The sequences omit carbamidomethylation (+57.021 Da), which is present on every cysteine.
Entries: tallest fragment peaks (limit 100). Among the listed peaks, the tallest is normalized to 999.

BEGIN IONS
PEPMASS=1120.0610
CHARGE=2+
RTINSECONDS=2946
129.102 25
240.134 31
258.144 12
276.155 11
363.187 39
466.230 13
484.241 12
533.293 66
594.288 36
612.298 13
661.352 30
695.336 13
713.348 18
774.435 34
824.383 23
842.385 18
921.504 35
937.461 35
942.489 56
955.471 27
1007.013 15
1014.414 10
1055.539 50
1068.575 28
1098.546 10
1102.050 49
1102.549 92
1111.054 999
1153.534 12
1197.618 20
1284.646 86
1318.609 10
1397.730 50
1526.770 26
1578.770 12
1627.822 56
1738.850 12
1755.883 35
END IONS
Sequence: EPEKQTEISEFFLQGLSEK
Certainty: 99%
Alternative assignments: none
Calculated monoisotopic mass: 2238.1056 Da
Error: +0.8 ppm
Backbone bonds with an ion: 16 of 18
Neutral mass: 2238.107 Da
Residues whose order the peaks leave open: G15-L16, E18-K19
Fragment ions:
276.155: y2 +EK
363.187: y3 +S
533.293: y5 +GL
661.352: y6 +Q
774.435: y7 +L
921.504: y8 +F
1068.575: y9 +F
1197.618: y10 +E
1284.646: y11 +S
1397.730: y12 +I
1526.770: y13 +E
1627.822: y14 +T
1755.883: y15 +Q
942.489: y16²⁺ +K
1007.013: y17²⁺ +E
1055.539: y18²⁺ +P
484.241: b4
612.298: b5 +Q
713.348: b6 +T
842.385: b7 +E
955.471: b8 +I
1318.609: b11 +SEF
1578.770: b13 +FL
129.102: y1-H2O
258.144: y2-H2O
1738.850: y15-NH3
466.230: b4-H2O
594.288: b5-H2O
695.336: b6-H2O
824.383: b7-H2O
937.461: b8-H2O
1153.534: b10-H2O
1111.054: p-H2O²⁺

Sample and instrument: Conditions of this sample: run type: standard. Peptides were fragmented with HCD. The peptides are synthetic standards.